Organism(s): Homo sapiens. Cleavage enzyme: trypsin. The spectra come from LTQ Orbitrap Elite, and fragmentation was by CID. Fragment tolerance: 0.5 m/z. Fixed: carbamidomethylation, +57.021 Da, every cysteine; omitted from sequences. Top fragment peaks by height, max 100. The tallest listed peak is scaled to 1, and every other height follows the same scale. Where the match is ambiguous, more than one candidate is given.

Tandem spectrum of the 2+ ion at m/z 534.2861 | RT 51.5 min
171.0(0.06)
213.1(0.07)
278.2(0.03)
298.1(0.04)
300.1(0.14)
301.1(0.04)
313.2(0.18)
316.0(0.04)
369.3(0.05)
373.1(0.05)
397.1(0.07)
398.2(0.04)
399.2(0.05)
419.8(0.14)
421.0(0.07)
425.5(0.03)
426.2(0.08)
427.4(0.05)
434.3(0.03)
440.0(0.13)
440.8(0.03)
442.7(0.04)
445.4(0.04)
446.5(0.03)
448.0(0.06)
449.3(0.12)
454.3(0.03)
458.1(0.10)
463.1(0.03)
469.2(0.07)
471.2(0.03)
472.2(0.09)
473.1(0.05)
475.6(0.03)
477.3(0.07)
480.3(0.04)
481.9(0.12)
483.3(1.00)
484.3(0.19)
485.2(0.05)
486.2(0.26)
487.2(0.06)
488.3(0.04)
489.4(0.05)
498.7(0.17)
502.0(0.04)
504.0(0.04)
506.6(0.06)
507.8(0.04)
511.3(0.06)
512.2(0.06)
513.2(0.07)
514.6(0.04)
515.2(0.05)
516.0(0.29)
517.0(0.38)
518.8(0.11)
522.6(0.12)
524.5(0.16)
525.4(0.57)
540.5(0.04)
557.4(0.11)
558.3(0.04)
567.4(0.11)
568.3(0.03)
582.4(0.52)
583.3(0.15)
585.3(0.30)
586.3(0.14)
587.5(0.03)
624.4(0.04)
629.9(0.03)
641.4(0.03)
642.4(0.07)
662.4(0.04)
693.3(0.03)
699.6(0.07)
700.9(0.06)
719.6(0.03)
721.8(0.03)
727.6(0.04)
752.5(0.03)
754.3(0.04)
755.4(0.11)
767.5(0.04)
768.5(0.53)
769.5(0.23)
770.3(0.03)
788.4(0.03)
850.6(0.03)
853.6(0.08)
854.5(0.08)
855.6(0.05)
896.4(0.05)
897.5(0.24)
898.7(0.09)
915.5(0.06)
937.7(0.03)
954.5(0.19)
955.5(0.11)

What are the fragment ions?
b3 300.1, y2 313.2, y3 426.2, y7^2+ 449.3, y4 483.3, y4 iso1 484.3, b4 486.2, b4 iso1 487.2, precursor-18^2+ 525.4, y5 582.4, y5 iso1 583.3, b5 585.3, b5 iso1 586.3, b6-18 624.4, b7 755.4, y6 768.5, y6 iso1 769.5, y7 897.5, y7 iso1 898.7, b8 915.5, y8 954.5, y8 iso1 955.5

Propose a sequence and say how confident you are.
LGEWVGLCK[+6.0201]
Estimated confidence: 99%
Alternatives: -

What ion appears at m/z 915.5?
The peak at m/z 915.5 belongs to b8, i.e. the first 8 residues (LGEWVGLC), charge 1+.

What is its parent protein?
Small ribosomal subunit protein eS12 (RPS12, P25398), residues 85 to 93.

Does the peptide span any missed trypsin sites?
Zero.